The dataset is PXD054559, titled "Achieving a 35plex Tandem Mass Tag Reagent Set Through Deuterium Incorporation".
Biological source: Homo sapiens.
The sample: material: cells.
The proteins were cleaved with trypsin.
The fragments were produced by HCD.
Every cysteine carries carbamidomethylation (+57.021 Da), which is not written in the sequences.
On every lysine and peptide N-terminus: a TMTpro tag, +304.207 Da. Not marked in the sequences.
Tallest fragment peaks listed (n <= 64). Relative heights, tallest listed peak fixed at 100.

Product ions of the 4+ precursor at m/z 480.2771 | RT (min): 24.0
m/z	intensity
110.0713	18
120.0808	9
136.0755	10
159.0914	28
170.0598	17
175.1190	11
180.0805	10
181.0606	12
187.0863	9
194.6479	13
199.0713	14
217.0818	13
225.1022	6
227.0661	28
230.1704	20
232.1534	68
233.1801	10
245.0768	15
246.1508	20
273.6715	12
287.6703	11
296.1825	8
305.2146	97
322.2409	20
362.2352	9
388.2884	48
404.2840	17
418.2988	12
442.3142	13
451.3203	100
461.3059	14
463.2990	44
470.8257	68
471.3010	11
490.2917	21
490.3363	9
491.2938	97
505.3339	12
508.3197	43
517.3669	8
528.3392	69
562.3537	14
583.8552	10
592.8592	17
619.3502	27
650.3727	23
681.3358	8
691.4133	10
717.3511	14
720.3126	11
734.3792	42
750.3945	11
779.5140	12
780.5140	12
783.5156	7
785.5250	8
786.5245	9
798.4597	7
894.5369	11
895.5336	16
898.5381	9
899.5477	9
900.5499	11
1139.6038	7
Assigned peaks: {"451.3203": "y_1+ +K", "442.3142": "y_2++ +K", "470.8257": "y_3++ +G", "528.3392": "y_4++ +D", "592.8592": "y_5++ +E", "650.3727": "y_6++ +D", "491.2938": "b_1+ +W", "619.3502": "b_2+ +Q", "734.3792": "b_3+ +D", "583.8552": "y_5-H2O++", "717.3511": "b_3-NH3+", "463.2990": "a_1+", "217.0818": "DE-CO internal", "227.0661": "DE-H2O internal", "245.0768": "DE internal", "159.0914": "immonium W", "305.2146": "cleaved tag"}
Sequences that fit:
1. WQDEDGKK [99%]
PTMs: only the fixed ones; Monoisotopic mass: 1917.0778 Da; Mass error: +0.8 ppm; Matched intensity: 51%; Bond coverage: 7 of 7; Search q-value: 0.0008; Measured neutral mass: 1917.079 Da; Residues whose order the peaks leave open: none